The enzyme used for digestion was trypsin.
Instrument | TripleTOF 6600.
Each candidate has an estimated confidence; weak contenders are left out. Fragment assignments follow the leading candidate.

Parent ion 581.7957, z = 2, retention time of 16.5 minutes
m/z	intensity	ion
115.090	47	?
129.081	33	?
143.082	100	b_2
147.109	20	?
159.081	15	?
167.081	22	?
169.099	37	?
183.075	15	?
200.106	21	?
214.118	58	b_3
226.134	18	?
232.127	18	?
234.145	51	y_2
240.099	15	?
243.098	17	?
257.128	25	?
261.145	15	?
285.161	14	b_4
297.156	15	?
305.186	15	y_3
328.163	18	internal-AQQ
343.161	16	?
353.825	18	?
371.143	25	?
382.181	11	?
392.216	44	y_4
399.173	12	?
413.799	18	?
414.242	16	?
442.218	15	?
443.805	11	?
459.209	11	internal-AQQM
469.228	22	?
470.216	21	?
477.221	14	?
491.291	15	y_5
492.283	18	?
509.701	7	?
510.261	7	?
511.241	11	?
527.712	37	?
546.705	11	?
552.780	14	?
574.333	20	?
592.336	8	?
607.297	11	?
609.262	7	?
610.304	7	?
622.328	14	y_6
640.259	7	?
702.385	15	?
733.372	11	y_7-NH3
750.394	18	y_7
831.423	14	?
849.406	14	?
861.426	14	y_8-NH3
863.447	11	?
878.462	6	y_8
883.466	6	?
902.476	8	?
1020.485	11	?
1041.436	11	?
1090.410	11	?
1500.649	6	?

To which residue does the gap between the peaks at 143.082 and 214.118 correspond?
With a residue mass of 71.037, alanine (A) matches the gap of 71.036.

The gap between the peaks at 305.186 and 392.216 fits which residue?
They sit 87.030 apart, and that matches serine (S) (residue mass 87.032).

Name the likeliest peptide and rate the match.
AAAAQQMVSASK
Certainty: confident
Lower-ranked matches: nothing close

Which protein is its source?
Acyl-CoA carboxylase subunit epsilon (Cgl0706, Q8NSG9), residues 42 to 53.

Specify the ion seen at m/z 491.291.
The ion y_5 gives the peak at m/z 491.291; it corresponds to the last 5 residues (VSASK), charge 1+.

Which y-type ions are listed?
y2, y3, y4, y5, y6, y7 and y8.